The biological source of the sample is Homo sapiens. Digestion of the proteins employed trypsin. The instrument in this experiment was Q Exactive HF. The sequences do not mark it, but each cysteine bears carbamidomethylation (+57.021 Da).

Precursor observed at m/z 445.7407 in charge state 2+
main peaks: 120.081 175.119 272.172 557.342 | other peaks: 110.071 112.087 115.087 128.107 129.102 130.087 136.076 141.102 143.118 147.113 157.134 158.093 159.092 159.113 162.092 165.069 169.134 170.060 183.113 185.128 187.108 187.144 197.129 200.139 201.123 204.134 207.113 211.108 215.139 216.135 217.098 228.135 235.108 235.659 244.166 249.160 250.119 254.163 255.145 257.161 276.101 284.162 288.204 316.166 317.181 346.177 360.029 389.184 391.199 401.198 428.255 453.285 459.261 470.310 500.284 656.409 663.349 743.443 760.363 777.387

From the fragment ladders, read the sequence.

Precursor m/z 445.7407, charge 2+, neutral mass 889.467 Da.

The y-ion series, read from the C-terminus, with a start of 19.018 (water plus a proton):
y1 175.119: +156.101 = R
y2 272.172: +97.053 = P
y4 500.284: +228.112 = a mass that would fit D + L/I, or E + V, or M + P
y5 663.349: +163.065 = Y
y6 777.387: +114.038 = N
Taking the last y ion from MH+ leaves 113.09 = L/I

b series, N-terminal residue first, counted from a proton (1.007):
b2 228.135: +227.128 = a mass that would fit A + R, or L/I + N, or Q + V
b3 391.199: +163.064 = Y

These steps get as far as LNY(228.112 Da)PR, leaving the gaps open. Each L may be isoleucine.

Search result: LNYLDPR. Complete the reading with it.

228.112 = LD (calculated 228.111)
Total: 889.466 Da calculated, 889.467 Da from the precursor.

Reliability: 0.98
Explained peaks:
  112.087 immonium R-NH3
  136.076 immonium Y
  158.093 y1-NH3
  175.119 y1
  200.139 a2
  211.108 b2-NH3
  228.135 b2
  254.163 y2-H2O
  255.145 y2-NH3
  272.172 y2
  391.199 b3
  500.284 y4
  663.349 y5
  760.363 y6-NH3
  777.387 y6